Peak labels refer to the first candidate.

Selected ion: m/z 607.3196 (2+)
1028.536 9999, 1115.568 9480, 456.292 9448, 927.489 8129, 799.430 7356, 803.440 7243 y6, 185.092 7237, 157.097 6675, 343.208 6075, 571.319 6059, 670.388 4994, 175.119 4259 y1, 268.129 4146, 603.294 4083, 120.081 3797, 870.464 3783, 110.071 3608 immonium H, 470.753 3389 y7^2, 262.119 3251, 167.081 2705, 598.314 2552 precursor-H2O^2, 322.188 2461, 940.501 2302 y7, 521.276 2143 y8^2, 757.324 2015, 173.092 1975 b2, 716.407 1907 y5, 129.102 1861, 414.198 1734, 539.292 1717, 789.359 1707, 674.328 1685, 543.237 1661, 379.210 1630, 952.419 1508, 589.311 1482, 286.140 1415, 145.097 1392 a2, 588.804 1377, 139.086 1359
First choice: TATHSIEWLR (prob. 0.99)
PTMs: none | Chemical formula: C54H84N16O16 | Calculated mass: 1212.6251 Da | Precursor mass error: -0.4 ppm | Matched intensity: 20% | Bonds covered: 5 of 9 | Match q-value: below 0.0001 | Order taken from the database: T1-A2, I6-L9
Probable second peptide in the scan: FNYDAPSPM(+15.99)R [z=2] - 262.119 = b2, 603.294 = y5, 674.328 = y6, 789.359 = y7, 952.419 = y8

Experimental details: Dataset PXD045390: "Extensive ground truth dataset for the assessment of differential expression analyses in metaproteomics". Cleavage enzyme: trypsin. Recorded with HCD fragmentation (instrument: Orbitrap Exploris 480).